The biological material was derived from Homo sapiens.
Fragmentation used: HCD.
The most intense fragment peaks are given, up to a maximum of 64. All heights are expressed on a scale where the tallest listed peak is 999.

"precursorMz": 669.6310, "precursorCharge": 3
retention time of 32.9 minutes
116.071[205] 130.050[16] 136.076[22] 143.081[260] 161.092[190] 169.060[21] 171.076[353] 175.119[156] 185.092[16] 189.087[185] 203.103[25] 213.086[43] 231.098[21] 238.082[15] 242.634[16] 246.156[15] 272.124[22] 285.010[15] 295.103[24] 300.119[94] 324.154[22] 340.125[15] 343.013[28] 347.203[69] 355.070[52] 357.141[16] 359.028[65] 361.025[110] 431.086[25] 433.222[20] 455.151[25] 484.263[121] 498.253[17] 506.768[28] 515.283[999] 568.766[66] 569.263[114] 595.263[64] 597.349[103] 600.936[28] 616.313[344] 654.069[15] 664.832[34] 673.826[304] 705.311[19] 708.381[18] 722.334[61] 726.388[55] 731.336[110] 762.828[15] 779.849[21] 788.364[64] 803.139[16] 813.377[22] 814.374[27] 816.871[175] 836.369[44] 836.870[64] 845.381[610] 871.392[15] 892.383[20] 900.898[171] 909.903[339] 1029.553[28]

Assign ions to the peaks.
m/z 175.119: y1 +R
m/z 246.156: y2 +A
m/z 347.203: y3 +T
m/z 484.263: y4 +H
m/z 242.634: y4++
m/z 597.349: y5 +L
m/z 726.388: y6 +E
m/z 1029.553: y8 +FR
m/z 515.283: y8++
m/z 616.313: y10++ +SD
m/z 673.826: y11++ +D
m/z 731.336: y12++ +D
m/z 788.364: y13++ +N
m/z 816.871: y14++ +G
m/z 845.381: y15++ +G
m/z 909.903: y16++ +E
m/z 189.087: b2 +ST
m/z 708.381: y6-H2O
m/z 506.768: y8-NH3++
m/z 722.334: y12-H2O++
m/z 779.849: y13-NH3++
m/z 836.369: y15-H2O++
m/z 836.870: y15-NH3++
m/z 900.898: y16-H2O++
m/z 171.076: b2-H2O
m/z 300.119: b3-H2O
m/z 357.141: b4-H2O
m/z 161.092: a2
m/z 203.103: internal TE-CO
m/z 213.086: internal TE-H2O
m/z 231.098: internal TE
m/z 433.222: internal FRE

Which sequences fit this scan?
1. STEGGNDDSDFRELHTAR (prob. 99%)

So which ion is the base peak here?
The ion at m/z 515.283 is y8++, corresponding to the last 8 residues (FRELHTAR), charge 2+.

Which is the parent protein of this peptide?
Reticulon-2 (RTN2, O75298), residues 24 to 41.

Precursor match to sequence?
The calculated m/z equals 669.6315; accordingly, the error equals -0.7 ppm.